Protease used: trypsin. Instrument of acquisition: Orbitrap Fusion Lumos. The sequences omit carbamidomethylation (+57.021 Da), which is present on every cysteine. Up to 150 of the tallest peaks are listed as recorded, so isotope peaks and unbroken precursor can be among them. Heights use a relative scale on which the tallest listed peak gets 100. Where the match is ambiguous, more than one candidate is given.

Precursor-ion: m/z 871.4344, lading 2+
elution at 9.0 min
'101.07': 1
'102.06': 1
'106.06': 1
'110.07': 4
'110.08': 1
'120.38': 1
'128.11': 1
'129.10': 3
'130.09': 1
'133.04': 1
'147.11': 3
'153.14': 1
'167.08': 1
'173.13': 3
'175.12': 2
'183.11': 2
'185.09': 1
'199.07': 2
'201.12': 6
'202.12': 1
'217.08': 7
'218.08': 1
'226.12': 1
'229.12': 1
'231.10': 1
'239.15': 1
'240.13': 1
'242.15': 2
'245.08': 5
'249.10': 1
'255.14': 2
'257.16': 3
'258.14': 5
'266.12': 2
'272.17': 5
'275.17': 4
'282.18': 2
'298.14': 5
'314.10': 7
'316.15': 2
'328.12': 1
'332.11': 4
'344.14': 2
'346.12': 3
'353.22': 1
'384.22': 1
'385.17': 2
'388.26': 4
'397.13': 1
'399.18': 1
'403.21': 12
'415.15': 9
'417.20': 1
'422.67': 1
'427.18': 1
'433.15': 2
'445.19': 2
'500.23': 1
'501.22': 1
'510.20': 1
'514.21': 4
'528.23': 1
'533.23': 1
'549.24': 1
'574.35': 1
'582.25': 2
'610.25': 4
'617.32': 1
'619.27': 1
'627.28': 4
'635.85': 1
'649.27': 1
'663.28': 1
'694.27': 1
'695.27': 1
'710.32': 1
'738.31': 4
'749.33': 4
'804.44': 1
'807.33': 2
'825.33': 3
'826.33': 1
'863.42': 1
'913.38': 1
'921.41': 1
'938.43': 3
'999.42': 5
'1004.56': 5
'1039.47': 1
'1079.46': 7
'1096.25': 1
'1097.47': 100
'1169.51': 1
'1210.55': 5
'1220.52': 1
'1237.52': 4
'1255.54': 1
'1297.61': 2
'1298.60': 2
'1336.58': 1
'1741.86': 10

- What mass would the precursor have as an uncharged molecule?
  Using (m/z − 1.00728) × 2, the mass is 1740.854 Da.

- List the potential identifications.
  1. DIDEHQSLTESVLQK [99%]

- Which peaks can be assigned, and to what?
  - 1741.86: p
- 201.12: a2
- 1004.56: y9
- 258.14: y2-NH3
- 275.17: y2
- 110.07: immonium H
- 738.31: b6
- 1237.52: b11-H2O
- 610.25: b5
- 388.26: y3
- 257.16: y2-H2O
- 147.11: y1
- 825.33: b7
- 129.10: y1-H2O
- 938.43: b8
- 316.15: a3
- 582.25: a5
- 807.33: b7-H2O
- 344.14: b3
- 130.09: y1-NH3
- 1255.54: b11
- 101.07: immonium Q
- 804.44: y7
- 619.27: b11-H2O++
- 574.35: y5
- 1336.58: b12-H2O
- 1039.47: b9
- 202.12: a2 isotope
- 229.12: b2
- 102.06: immonium E